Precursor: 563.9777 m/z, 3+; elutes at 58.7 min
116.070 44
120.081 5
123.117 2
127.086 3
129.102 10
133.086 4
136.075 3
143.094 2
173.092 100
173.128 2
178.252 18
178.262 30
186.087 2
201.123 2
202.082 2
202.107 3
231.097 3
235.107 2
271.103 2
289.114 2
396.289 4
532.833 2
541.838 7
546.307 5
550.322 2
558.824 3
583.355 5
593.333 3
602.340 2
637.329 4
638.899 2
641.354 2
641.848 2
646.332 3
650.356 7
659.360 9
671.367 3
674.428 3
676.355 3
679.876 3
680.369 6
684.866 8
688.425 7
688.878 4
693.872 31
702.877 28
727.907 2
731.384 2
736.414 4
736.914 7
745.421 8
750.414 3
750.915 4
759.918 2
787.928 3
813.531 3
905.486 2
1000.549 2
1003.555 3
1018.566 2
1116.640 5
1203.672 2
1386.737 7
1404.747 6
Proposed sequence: EEKILRYALSNSIGP (0.99)
Elemental formula: C75H124N20O24
Monoisotopic mass: 1688.9097 Da
Matched intensity: 60%
Bonds covered: 7 of 14
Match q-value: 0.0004
From protein: Nidogen-1 (NID1, P14543)
Measured neutral mass: 1688.911 Da
Residues the ladder does not order: E1-A8
Matched peaks: y1 = 116.070, y2 = 173.092, b8 = 1003.555, b9 = 1116.640, b9 2+ = 558.824, b10 = 1203.672, b10 2+ = 602.340, b11 2+ = 659.360, b12 = 1404.747, b12 2+ = 702.877, b14 2+ = 787.928, b10-H2O 2+ = 593.333, b11-H2O 2+ = 650.356, b12-H2O = 1386.737, b12-H2O 2+ = 693.872, b13-H2O 2+ = 750.414, a2 = 231.097, int. LS-CO = 173.128, int. LS = 201.123, int. SN = 202.082, int. YA = 235.107, int. SNS-H2O = 271.103, int. SNS = 289.114, imm(Y) = 136.075, b13-H2O 2+ 13C = 750.915

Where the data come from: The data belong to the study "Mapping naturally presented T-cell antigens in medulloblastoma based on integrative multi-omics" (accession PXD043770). The specimen is from Homo sapiens. Sample conditions: material: brain tumor tissue; clinical group: medulloblastoma; extract: HLA class II immunoprecipitation (Tü39 and L243). Undigested sample; no protease applied. Fragmentation by HCD; spectra measured on Orbitrap Fusion Lumos.